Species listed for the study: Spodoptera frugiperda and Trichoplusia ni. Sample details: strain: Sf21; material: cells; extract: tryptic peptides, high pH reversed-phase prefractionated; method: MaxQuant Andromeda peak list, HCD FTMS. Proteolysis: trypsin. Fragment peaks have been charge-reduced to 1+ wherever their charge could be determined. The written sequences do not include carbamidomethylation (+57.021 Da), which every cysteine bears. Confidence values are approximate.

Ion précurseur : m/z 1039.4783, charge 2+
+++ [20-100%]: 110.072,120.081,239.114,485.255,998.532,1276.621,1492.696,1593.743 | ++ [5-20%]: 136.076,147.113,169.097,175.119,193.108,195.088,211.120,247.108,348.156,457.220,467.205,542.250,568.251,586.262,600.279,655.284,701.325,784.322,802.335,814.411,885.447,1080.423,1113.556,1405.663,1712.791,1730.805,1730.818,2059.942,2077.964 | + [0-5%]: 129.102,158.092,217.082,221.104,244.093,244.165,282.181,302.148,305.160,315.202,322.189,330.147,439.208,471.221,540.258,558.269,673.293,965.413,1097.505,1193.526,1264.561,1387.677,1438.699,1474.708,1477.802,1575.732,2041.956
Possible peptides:
- (fo)-AFTHTSEYDLAITDYFR: high
Modifications: formylation on the N-terminus
Formula: C95H132N22O31
Monoisotopic mass: 2076.9429 Da
Mass error: -0.4 ppm
Cleavages seen: 15 of 16
Neutral mass: 2076.942 Da
Fragment annotation:
- y1, 175.119
- y2, 322.189
- y3, 485.255
- y4, 600.279
- y5, 701.325
- y6, 814.411
- y7, 885.447
- y8, 998.532
- y9, 1113.556
- y10, 1276.621
- y11, 1405.663
- y12, 1492.696
- y13, 1593.743
- y14, 1730.805
- b2, 247.108
- b3, 348.156
- b5, 586.262
- b6, 673.293
- b7, 802.335
- b9, 1080.423
- y1-NH3, 158.092
- y2-NH3, 305.160
- y13-H2O, 1575.732
- y14-H2O, 1712.791
- b3-H2O, 330.147
- b4-H2O, 467.205
- b5-H2O, 568.251
- b6-H2O, 655.284
- b7-H2O, 784.322
- a5, 558.269
- parent, 2077.964
- internal TH-CO, 211.120
- internal SE, 217.082
- internal TH-H2O, 221.104
- internal TH, 239.114
- imm. H, 110.072
- imm. F, 120.081
- imm. Y, 136.076